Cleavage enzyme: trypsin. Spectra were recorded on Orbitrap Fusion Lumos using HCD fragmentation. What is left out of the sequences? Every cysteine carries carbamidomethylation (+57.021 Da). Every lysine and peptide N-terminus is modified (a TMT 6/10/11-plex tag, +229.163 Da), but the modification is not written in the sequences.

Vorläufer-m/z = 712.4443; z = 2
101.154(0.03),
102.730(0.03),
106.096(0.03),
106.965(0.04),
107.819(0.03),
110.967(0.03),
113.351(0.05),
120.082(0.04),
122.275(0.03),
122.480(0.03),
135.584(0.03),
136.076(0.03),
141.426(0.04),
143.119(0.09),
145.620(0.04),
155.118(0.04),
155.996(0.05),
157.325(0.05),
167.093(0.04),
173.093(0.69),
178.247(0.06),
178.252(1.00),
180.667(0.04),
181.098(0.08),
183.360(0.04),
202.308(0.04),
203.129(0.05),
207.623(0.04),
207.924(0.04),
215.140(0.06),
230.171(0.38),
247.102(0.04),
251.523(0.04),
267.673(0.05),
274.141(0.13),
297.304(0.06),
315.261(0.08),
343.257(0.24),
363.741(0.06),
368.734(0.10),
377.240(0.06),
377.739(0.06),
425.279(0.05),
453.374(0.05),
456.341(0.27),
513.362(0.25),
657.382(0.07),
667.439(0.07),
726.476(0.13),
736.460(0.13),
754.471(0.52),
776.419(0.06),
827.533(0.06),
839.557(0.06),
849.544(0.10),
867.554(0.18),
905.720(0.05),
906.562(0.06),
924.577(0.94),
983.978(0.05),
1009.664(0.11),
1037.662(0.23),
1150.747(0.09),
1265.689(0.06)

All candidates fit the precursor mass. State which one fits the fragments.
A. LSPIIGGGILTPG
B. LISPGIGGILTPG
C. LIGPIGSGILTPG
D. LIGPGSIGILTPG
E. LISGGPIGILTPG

Option D, LIGPGSIGILTPG.

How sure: 99%
Peak identities: 173.09 y2+ | 215.14 int. LT | 230.17 intact tag | 274.14 y3+ | 315.26 a1+ | 343.26 b1+ | 425.28 int. ILTP | 456.34 b2+ | 513.36 b3+ | 667.44 b5+ | 726.48 a6+ | 736.46 b6-H2O+ | 754.47 b6+ | 839.56 a7+ | 849.54 b7-H2O+ | 867.55 b7+ | 906.56 b8-H2O+ | 924.58 b8+ | 1009.66 a9+ | 1037.66 b9+ | 1150.75 b10+